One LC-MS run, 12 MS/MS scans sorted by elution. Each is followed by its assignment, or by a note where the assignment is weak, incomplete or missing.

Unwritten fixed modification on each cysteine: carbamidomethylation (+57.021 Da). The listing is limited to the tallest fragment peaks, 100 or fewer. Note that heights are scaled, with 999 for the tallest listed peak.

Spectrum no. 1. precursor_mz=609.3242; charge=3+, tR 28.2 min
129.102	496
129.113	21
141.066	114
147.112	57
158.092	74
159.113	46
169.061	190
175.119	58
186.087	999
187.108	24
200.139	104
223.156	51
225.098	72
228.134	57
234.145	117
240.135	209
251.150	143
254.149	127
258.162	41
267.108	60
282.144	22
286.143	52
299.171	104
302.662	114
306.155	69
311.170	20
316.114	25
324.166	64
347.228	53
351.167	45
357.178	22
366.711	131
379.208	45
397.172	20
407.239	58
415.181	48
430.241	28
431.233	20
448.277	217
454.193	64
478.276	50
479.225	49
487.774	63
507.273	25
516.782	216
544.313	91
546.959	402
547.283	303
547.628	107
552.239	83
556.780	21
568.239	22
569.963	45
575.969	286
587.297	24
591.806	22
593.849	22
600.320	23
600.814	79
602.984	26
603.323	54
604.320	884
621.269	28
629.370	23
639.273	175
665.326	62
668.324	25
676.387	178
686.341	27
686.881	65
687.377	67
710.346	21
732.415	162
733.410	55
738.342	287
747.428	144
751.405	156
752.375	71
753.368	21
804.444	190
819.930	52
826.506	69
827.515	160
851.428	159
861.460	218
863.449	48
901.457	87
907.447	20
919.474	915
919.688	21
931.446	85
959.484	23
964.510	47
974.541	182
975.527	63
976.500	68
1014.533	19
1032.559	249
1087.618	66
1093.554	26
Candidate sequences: {"VSHEDAVILEKPQFGR selected as M+1": "99%"}
Annotation:
129.113	imm. R
158.092	y1-NH3
159.113	a2
175.119	y1
187.108	b2
302.662	y5++
306.155	b3-H2O
316.114	internal EDA
324.166	b3
366.711	y6++
379.208	y3
415.181	internal EDAV
431.233	y7++
487.774	y8++
507.273	y4
544.313	y9++
546.959	y14+++
547.283	b10++
568.239	b5
575.969	y15+++
587.297	y5-NH3
593.849	y10++
602.984	precursor-H2O+++
603.323	precursor-NH3+++
604.320	y5
621.269	b6-H2O
629.370	y11++
639.273	b6
686.881	y12++
687.377	y12++ M+1
710.346	a7
732.415	y6
738.342	b7
751.405	y13++
819.930	y14++
851.428	b8
861.460	y7
863.449	y15++
964.510	b9
974.541	y8
1087.618	y9
1093.554	b10

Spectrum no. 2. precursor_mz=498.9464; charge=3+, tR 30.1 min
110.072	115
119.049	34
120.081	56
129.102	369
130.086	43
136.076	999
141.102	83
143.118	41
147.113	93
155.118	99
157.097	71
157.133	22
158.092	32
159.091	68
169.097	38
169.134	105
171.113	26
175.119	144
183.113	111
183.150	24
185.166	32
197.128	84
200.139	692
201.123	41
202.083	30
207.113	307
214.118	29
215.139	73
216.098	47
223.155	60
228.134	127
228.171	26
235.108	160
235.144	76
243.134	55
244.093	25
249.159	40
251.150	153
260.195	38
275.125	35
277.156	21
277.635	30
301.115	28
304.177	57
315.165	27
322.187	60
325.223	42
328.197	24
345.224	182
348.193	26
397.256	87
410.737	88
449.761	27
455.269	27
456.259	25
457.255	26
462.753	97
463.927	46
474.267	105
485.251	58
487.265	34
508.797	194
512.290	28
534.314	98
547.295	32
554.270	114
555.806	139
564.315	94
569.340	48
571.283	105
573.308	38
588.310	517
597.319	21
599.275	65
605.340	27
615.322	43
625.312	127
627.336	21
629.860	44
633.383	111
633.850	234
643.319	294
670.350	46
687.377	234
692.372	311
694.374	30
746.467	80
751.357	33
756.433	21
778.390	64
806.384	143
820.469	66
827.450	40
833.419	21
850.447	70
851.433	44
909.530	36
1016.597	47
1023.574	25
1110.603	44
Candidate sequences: {"NIGVSNYLVHHLK selected as M+1": "99%"}
Annotation:
110.072	imm. H
129.102	y1-H2O
130.086	y1-NH3
136.076	imm. Y
147.113	y1
200.139	a2
228.134	b2
260.195	y2
397.256	y3
455.269	y7++
512.290	y8++
534.314	y4
547.295	y9-NH3++
555.806	y9++
605.340	y10++
633.383	y5
633.850	y11++
746.467	y6
909.530	y7
1023.574	y8
1110.603	y9

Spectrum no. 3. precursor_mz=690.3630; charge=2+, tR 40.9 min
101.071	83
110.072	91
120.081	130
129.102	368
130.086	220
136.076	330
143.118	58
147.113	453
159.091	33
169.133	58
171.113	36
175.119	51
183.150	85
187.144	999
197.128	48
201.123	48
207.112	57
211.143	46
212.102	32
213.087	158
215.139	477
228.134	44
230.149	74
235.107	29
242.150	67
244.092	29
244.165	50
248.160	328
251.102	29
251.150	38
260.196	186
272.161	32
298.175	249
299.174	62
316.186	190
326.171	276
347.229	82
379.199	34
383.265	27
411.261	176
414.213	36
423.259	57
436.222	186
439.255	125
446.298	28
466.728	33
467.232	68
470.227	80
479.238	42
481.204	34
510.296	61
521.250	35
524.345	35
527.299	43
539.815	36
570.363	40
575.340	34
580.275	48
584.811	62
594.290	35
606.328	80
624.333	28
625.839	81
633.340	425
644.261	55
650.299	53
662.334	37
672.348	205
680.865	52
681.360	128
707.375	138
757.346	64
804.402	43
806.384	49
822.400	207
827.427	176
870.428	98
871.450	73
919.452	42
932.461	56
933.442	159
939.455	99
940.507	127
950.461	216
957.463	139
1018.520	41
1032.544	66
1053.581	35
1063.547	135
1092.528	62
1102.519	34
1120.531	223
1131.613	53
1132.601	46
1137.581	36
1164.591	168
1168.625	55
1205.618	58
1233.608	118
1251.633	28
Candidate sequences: {"TLTIQDTGIGMTK selected as M+1": "90%"}
Annotation:
101.071	imm. Q
129.102	y1-H2O
130.086	y1-NH3
143.118	internal GI-CO
147.113	y1
171.113	internal GI
187.144	a2
197.128	b2-H2O
215.139	b2
228.134	internal GIG
230.149	y2-H2O
242.150	internal IQ
244.092	internal QD
248.160	y2
272.161	internal TGI
298.175	b3-H2O
316.186	b3
379.199	y3
411.261	b4-H2O
436.222	y4
466.728	y9-H2O++
467.232	y9-H2O++ M+1
606.328	y6
680.865	precursor-H2O++
707.375	y7
822.400	y8
933.442	y9-NH3
950.461	y9
1063.547	y10
1164.591	y11

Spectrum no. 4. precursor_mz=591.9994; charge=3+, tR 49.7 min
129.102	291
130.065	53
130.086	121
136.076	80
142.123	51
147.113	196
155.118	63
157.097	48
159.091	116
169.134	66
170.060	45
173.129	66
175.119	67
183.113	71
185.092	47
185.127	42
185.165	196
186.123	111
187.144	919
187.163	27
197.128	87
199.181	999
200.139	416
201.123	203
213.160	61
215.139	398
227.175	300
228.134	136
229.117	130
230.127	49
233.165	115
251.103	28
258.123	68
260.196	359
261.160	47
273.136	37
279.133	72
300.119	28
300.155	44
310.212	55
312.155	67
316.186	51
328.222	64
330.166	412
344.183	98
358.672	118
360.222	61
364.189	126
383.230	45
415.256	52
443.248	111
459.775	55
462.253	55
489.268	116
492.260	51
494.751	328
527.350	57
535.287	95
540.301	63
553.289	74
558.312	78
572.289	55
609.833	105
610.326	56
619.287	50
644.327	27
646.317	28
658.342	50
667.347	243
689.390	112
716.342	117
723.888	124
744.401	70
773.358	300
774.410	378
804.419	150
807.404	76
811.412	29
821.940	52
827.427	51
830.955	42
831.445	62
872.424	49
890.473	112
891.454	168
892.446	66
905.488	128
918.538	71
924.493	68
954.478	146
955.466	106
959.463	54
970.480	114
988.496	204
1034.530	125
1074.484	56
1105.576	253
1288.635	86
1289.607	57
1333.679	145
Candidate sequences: no peptide assigned

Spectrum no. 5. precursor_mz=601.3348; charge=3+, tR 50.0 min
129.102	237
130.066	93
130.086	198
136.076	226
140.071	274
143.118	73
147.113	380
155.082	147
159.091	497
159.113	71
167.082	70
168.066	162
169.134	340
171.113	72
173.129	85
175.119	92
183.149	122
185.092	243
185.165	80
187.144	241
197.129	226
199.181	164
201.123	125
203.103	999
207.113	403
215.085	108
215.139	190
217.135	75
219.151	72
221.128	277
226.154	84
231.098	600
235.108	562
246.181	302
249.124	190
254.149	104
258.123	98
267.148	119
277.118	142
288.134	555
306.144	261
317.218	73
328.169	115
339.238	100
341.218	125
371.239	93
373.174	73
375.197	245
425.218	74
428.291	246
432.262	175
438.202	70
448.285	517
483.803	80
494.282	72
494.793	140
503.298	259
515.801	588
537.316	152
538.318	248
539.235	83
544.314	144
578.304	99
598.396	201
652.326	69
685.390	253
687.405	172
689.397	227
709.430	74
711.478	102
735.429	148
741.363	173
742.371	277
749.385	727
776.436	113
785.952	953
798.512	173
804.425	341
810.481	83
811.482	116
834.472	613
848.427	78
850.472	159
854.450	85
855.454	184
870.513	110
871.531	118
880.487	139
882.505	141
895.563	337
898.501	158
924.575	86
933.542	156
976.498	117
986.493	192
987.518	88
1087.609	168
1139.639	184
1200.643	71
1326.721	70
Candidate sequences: {"TETLRPLSVDSVAWVK selected as M+1": "99%"}
Annotation:
129.102	y1-H2O
130.086	y1-NH3
147.113	y1
159.091	imm. W
203.103	a2
231.098	b2
246.181	y2
371.239	internal TLR
373.174	internal DSVA
432.262	y3
503.298	y4
689.397	y6
735.429	y13++
785.952	y14++
804.425	y7
850.472	y15++
880.487	b8-H2O
898.501	b8

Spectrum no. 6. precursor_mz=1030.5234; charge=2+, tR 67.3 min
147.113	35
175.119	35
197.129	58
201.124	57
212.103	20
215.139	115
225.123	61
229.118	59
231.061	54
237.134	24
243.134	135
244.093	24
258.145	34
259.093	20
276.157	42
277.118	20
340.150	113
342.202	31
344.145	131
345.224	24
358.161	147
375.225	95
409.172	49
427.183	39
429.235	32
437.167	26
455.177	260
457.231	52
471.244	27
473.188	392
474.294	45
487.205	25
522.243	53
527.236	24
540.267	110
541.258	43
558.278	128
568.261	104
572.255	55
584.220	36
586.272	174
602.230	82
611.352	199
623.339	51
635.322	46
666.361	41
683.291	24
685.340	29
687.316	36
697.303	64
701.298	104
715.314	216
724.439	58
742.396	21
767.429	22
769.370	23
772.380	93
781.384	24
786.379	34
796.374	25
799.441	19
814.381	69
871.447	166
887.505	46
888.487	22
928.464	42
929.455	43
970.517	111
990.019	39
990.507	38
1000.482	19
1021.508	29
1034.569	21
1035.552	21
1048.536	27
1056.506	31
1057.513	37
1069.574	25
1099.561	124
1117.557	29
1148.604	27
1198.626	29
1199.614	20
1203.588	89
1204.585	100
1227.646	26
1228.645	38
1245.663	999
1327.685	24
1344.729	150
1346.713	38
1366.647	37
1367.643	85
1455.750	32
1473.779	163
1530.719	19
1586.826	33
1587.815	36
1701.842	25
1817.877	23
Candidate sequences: {"ELDDIEVPNFYIHVVEK selected as M+1": "99%"}
Annotation:
147.113	y1
197.129	internal VP
201.124	internal LD-CO
212.103	internal PN
215.139	a2
225.123	b2-H2O
229.118	internal LD
231.061	internal DD
237.134	internal HV
243.134	b2
258.145	y2-H2O
276.157	y2
340.150	b3-H2O
342.202	internal IEV
344.145	internal LDD
358.161	b3
375.225	y3
455.177	b4-H2O
457.231	internal LDDI
473.188	b4
474.294	y4
558.278	a5
568.261	b5-H2O
586.272	b5
611.352	y5
623.339	y10++
635.322	internal PNFYI
687.316	a6
697.303	b6-H2O
715.314	b6
724.439	y6
772.380	internal PNFYIH
796.374	b7-H2O
814.381	b7
887.505	y7
1021.508	precursor-NH3++
1034.569	y8
1148.604	y9
1227.646	y10-H2O
1228.645	y10-NH3
1245.663	y10
1344.729	y11
1455.750	y12-H2O
1473.779	y12

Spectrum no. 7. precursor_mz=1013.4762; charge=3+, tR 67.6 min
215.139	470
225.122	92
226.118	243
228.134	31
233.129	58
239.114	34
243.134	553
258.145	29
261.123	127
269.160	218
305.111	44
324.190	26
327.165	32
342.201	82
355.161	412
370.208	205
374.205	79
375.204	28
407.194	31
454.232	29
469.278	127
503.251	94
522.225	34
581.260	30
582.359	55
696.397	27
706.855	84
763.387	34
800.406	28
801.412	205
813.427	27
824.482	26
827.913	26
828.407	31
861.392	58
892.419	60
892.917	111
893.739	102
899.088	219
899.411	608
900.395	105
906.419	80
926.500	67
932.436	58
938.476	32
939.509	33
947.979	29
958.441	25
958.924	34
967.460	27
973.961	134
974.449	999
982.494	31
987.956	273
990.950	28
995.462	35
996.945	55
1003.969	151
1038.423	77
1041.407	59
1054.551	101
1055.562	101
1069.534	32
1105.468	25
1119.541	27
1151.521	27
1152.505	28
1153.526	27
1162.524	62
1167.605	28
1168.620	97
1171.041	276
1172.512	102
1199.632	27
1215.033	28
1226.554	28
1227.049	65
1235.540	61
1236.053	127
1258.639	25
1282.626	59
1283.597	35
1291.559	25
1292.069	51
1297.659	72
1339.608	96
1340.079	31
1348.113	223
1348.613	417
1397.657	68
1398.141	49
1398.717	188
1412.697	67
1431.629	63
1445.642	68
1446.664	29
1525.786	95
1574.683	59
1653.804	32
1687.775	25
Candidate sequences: {"EIVPQEPEETDDEKDDIDDEIIVTHL selected as M+2": "90%", "EIVPQ[+0.9840]EPEETDDEKDDIDDEIIVTHL selected as M+1": "5%"}
The extra dalton could be deamidation or an isotope peak.
Annotation (best match):
215.139	a2
225.122	b2-H2O
243.134	b2
269.160	y2
324.190	b3-H2O
342.201	b3
355.161	internal PQE
370.208	y3
454.232	internal VPQE
469.278	y4
581.260	internal PQEPE
582.359	y5
763.387	y13++
824.482	y7
827.913	y14++
939.509	y8
1054.551	y9
1055.562	y9 M+1
1162.524	y20-NH3++
1167.605	y10
1171.041	y20++
1226.554	y21-H2O++
1227.049	y21-NH3++
1235.540	y21++
1339.608	y23-NH3++
1348.113	y23++
1348.613	y23++ M+1
1397.657	y12
1525.786	y13

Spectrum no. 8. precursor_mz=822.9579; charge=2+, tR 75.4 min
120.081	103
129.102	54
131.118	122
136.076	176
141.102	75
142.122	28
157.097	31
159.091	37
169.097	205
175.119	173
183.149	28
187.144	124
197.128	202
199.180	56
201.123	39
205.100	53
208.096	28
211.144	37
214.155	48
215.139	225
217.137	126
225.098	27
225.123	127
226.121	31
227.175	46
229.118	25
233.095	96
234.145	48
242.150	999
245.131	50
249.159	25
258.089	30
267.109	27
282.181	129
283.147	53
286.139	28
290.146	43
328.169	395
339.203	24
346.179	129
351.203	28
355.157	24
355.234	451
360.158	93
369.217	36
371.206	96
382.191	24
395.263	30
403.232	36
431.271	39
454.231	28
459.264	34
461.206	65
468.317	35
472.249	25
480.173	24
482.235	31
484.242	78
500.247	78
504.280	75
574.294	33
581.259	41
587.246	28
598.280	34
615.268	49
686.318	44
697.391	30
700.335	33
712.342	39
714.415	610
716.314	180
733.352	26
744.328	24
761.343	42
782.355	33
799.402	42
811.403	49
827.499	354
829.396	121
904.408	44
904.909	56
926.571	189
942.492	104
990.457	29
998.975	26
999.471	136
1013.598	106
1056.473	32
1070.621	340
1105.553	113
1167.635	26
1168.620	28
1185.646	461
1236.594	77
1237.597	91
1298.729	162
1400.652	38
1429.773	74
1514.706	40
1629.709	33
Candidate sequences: {"ITMLDGSVLPITIDR selected as M+1": "99%"}
Annotation:
175.119	y1
183.149	internal LP-CO
187.144	a2
197.128	b2-H2O
201.123	internal LD-CO
205.100	internal TM-CO
211.144	internal LP
215.139	b2
217.137	internal ML-CO
229.118	internal LD
233.095	internal TM
245.131	internal ML
286.139	internal LDG
290.146	y2
328.169	b3-H2O
346.179	b3
360.158	internal MLD
403.232	y3
431.271	a4
459.264	b4
461.206	internal TMLD
504.280	y4
574.294	b5
697.391	y6-NH3
700.335	b7-H2O
714.415	y6
799.402	b8-H2O
827.499	y7
926.571	y8
1013.598	y9
1070.621	y10
1167.635	y11-H2O
1168.620	y11-NH3
1185.646	y11
1298.729	y12
1429.773	y13

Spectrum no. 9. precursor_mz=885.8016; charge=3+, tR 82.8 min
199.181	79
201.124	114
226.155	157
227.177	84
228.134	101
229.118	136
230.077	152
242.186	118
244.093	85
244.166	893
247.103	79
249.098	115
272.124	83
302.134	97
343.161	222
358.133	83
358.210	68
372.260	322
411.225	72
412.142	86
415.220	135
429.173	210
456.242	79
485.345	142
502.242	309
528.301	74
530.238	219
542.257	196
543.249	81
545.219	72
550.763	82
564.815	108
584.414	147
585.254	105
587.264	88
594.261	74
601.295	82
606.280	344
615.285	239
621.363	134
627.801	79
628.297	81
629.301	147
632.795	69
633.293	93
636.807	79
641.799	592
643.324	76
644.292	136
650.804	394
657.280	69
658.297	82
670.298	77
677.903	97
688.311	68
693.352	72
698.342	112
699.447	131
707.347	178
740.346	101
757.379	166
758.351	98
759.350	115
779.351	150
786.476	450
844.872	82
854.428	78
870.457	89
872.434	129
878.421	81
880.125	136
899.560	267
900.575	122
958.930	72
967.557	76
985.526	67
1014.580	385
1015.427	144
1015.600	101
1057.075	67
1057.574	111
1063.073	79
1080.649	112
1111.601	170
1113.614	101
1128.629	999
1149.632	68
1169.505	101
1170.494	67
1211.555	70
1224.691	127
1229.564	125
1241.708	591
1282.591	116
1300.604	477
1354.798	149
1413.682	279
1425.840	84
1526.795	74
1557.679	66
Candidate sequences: {"GGDQAIDKDDLTALLNDLSDVLKPK selected as M+1": "99%"}
Annotation:
199.181	internal LL-CO
201.124	internal LS
226.155	y2-H2O
227.177	internal LL
228.134	internal LN
229.118	internal ID
230.077	b3
242.186	internal LK
244.093	internal DQ
244.166	y2
302.134	internal SDV
343.161	internal LND
358.133	b4
372.260	y3
412.142	b5-NH3
415.220	internal LSDV
429.173	b5
456.242	internal LLND
485.345	y4
542.257	b6
564.815	y10++
584.414	y5
606.280	b12-H2O++
615.285	b12++
621.363	y11++
641.799	b13-H2O++
650.804	b13++
657.280	b7
677.903	y12++
698.342	b14-H2O++
699.447	y6
707.347	b14++
786.476	y7
878.421	b17++
899.560	y8
1014.580	y9
1015.427	b10
1057.075	y19++
1057.574	y19++ M+1
1111.601	y10-NH3
1113.614	y20++
1128.629	y10
1211.555	b12-H2O
1224.691	y11-NH3
1229.564	b12
1241.708	y11
1282.591	b13-H2O
1300.604	b13
1354.798	y12
1413.682	b14
1425.840	y13

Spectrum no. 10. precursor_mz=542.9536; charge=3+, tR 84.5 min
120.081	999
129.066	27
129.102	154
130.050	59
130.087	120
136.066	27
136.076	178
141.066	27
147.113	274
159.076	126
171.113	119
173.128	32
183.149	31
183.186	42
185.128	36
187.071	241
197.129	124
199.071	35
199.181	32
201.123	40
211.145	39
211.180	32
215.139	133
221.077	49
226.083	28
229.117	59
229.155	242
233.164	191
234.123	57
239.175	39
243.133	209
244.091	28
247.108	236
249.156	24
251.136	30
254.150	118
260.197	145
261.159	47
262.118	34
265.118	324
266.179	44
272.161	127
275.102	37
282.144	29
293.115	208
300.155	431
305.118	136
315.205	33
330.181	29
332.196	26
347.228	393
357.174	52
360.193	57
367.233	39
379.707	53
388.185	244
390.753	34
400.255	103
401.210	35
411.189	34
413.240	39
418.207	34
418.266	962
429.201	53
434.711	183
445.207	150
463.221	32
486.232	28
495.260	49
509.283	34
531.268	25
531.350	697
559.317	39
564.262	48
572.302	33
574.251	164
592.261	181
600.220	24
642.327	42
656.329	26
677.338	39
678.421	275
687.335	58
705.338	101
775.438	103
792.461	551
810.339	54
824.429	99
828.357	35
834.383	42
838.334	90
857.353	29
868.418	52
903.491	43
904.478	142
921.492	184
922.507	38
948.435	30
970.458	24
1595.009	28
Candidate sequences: {"EYLGELENFLASLK selected as M+1": "99%"}
Annotation:
120.081	imm. F
129.102	y1-H2O
130.087	y1-NH3
136.076	imm. Y
141.066	internal AS-H2O
147.113	y1
159.076	internal AS
171.113	internal LG
185.128	internal LA
187.071	internal GE
201.123	y4-NH3++
215.139	internal EL-CO
226.083	internal EN-H2O
233.164	internal FL-CO
234.123	internal NF-CO
243.133	internal EL
244.091	internal EN
254.150	internal LAS-H2O
260.197	y2
261.159	internal FL
262.118	internal NF
265.118	a2
266.179	y5++
272.161	internal LAS
275.102	b2-H2O
282.144	internal LGE-H2O
293.115	b2
300.155	internal LGE
332.196	internal FLA
347.228	y3
357.174	internal LEN
388.185	b3-H2O
400.255	y4-H2O
413.240	internal LGEL
418.266	y4
445.207	b4-H2O
463.221	b4
509.283	y9-NH3++
531.350	y5
564.262	a5
574.251	b5-H2O
592.261	b5
678.421	y6
687.335	b6-H2O
705.338	b6
775.438	y7-NH3
792.461	y7
834.383	b7
903.491	y8-H2O
904.478	y8-NH3
921.492	y8
948.435	b8

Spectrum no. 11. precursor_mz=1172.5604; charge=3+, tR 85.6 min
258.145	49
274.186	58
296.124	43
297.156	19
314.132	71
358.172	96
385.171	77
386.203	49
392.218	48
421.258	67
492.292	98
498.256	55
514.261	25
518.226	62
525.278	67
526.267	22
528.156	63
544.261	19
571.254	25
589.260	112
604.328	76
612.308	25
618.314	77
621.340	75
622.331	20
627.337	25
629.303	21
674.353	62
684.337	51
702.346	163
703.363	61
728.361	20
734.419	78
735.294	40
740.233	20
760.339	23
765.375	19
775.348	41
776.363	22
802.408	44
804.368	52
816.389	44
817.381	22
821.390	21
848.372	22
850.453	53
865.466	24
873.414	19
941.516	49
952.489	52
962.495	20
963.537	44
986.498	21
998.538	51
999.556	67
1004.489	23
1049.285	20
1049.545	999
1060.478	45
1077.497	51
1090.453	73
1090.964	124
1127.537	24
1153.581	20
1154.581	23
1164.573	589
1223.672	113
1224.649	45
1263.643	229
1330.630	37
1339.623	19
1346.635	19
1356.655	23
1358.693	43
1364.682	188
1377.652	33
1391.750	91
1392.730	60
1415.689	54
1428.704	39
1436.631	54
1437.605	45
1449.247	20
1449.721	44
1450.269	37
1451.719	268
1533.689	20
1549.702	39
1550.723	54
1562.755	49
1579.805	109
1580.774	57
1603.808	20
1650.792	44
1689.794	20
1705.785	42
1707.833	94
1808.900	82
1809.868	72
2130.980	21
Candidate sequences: {"GFPSEAINNFCAQLGVTGAQSTVDPSMLEAFVR selected as M+2": "60%", "GFPSEAINNFCAQLGVTGAQ[+0.9840]STVDPSMLEAFVR selected as M+1": "25%", "GFPSEAINNFCAQ[+0.9840]LGVTGAQSTVDPSMLEAFVR selected as M+1": "10%"}
The extra dalton could be deamidation or an isotope peak.
Annotation (best match):
258.145	internal GVT
274.186	y2
296.124	internal PSE-H2O
314.132	internal PSE
358.172	internal TGAQ
385.171	internal PSEA
421.258	y3
492.292	y4
498.256	internal PSEAI
518.226	b5
525.278	y9++
571.254	b6-H2O
589.260	b6
621.340	y5
674.353	a7
684.337	b7-H2O
702.346	b7
734.419	y6
816.389	b8
865.466	y7
952.489	y8
1049.545	y9
1060.478	b10-NH3
1077.497	b10
1164.573	y10
1263.643	y11
1364.682	y12
1436.631	b13
1451.719	y13
1549.702	b14
1562.755	y14-NH3
1579.805	y14
1650.792	y15
1689.794	y16-H2O
1705.785	b16
1707.833	y16
1808.900	y17

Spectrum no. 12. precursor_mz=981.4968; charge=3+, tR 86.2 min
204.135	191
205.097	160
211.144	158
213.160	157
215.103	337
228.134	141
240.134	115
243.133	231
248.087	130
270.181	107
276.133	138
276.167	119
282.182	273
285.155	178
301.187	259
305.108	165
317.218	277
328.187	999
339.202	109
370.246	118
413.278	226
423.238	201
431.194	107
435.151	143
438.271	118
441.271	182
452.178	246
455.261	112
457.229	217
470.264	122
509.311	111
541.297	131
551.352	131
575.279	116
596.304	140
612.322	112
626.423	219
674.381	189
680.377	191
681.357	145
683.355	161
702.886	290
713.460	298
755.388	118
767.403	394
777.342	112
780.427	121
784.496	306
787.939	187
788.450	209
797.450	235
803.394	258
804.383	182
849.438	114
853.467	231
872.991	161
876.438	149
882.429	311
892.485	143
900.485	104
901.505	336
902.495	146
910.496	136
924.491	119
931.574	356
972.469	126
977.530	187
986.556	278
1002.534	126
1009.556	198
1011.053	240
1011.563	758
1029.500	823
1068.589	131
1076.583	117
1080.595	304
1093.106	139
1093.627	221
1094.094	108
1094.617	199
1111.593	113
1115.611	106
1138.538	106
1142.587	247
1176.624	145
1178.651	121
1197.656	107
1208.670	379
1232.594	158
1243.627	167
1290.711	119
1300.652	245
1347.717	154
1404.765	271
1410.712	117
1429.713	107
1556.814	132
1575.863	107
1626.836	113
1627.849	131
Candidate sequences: {"DVIEPSYVQSDVACGINYFASPLVLGK selected as M+1": "90%"}
Annotation:
204.135	y2
215.103	b2
270.181	internal VLG
285.155	internal GIN
317.218	y3
328.187	b3
457.229	b4
626.423	y6
713.460	y7
784.496	y8
804.383	b7
931.574	y9
1094.617	y10
1142.587	y21-NH3++
1208.670	y11

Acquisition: The sample under study is from Psylliodes chrysocephalus. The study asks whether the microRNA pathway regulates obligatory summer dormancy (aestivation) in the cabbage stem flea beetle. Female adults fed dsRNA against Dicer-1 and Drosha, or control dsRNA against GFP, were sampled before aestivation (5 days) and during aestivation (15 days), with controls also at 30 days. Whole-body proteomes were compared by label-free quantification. Whole bodies of four females pooled, urea/thiourea extraction, chloroform/methanol precipitation, trypsin digestion in RapiGest, C18 StageTip cleanup; nano-LC reversed phase on Q Exactive HF, data-dependent top-10 HCD, label-free quantification in MaxQuant. Sample conditions: material: whole body, adult females (pool of 4). The proteins had been digested by trypsin. Fragmentation was carried out by HCD.